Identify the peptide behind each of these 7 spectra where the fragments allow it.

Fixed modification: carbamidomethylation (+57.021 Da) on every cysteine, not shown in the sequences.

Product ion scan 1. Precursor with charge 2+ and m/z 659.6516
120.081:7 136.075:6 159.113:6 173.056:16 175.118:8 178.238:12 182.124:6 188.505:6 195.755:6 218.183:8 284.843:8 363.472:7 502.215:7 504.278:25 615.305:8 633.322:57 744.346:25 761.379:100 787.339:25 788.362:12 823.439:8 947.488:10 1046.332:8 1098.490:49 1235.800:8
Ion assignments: -
Peptide candidates: not identified

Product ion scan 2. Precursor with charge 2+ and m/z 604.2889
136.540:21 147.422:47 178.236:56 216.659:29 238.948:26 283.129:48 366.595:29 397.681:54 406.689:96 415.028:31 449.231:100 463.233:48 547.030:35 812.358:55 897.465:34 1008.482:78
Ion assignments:
y2	283.129
b7-H2O++	397.681
b7++	406.689
b8++	463.233
b7	812.358
b9-H2O	1008.482
Peptide candidates:
  RSEHTSNITY | low

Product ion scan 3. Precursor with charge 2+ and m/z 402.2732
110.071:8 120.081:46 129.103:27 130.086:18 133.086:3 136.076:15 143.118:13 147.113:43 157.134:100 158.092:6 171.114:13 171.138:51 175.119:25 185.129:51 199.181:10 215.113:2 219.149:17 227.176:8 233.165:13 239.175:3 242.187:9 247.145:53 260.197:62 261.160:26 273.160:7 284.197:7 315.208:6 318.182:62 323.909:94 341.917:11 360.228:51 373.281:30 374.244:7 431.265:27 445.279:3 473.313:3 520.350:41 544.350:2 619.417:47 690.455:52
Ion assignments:
imm F	120.081
y1-H2O	129.103
y1-NH3	130.086
int(AV-CO)	143.118
y1	147.113
a2	157.134
int(AV)	171.114
b2	185.129
int(LL-CO)	199.181
int(VF-CO)	219.149
int(LL)	227.176
int(FL-CO)	233.165
y2-H2O	242.187
int(VF)	247.145
y2	260.197
int(FL)	261.160
b3	284.197
int(AVF)	318.182
int(VFL)	360.228
y3	373.281
int(FLL)	374.244
b4	431.265
int(VFLL)	473.313
y4	520.350
b5	544.350
y5	619.417
y6	690.455
Peptide candidates:
  LAVFLLK | fairly high

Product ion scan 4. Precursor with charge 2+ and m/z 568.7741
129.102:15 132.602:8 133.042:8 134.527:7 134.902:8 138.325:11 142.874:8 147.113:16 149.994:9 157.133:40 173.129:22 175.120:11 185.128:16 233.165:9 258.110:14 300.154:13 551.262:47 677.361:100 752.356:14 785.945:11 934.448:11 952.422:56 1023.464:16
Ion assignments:
y1-H2O	129.102
imm C(cam)	133.042
y1	147.113
a2	157.133
b2	185.128
b3	300.154
y7	677.361
y9	952.422
y10	1023.464
Peptide candidates:
  LADCPGFGATK | fairly high

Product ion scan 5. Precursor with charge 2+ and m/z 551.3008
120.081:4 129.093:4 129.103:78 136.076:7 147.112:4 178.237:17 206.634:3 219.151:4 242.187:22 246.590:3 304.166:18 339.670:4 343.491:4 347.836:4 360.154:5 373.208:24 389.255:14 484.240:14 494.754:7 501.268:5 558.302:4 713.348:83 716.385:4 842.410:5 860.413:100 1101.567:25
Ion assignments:
imm F	120.081
y1-H2O	129.103
y1	147.112
b2	242.187
int(FPD)	360.154
y3	373.208
b3	389.255
y4-NH3	484.240
y8++	494.754
y4	501.268
y6	713.348
y7-H2O	842.410
y7	860.413
Peptide candidates:
  IKFPDQPEK | high

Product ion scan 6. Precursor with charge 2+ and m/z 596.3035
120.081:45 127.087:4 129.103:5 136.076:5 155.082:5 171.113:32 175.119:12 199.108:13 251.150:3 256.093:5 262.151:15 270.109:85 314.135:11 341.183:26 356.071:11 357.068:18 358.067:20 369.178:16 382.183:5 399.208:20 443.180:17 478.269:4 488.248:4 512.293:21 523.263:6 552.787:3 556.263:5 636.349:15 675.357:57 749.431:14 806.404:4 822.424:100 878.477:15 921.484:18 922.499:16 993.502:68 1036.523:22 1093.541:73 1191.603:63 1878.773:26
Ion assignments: -
Peptide candidates: none found

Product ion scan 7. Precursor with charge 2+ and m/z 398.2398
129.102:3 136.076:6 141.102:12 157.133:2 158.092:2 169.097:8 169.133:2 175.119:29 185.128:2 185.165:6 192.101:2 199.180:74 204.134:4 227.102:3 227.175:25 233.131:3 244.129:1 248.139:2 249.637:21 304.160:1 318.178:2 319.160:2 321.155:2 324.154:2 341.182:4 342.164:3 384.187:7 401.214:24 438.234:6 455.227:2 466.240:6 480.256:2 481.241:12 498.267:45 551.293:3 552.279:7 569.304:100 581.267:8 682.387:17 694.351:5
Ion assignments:
int(AP-CO)	141.102
int(IA-CO)	157.133
y1-NH3	158.092
int(AP)	169.097
y1	175.119
int(IA)	185.128
a2	199.180
int(PE)	227.102
b2	227.175
y4++	249.637
y2	304.160
int(PPE)	324.154
y3-NH3	384.187
y3	401.214
y4-H2O	480.256
y4-NH3	481.241
y4	498.267
y5-H2O	551.293
y5-NH3	552.279
y5	569.304
y6	682.387
Peptide candidates:
  IIAPPER | fairly high

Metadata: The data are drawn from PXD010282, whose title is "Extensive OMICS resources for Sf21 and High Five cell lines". The study's record names Spodoptera frugiperda and Trichoplusia ni. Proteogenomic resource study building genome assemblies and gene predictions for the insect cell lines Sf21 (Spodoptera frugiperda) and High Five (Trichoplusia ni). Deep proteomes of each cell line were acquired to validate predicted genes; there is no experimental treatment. The proteins underwent trypsin digestion. Multiply charged fragments may be listed at their singly charged m/z, since the data were charge-deconvoluted.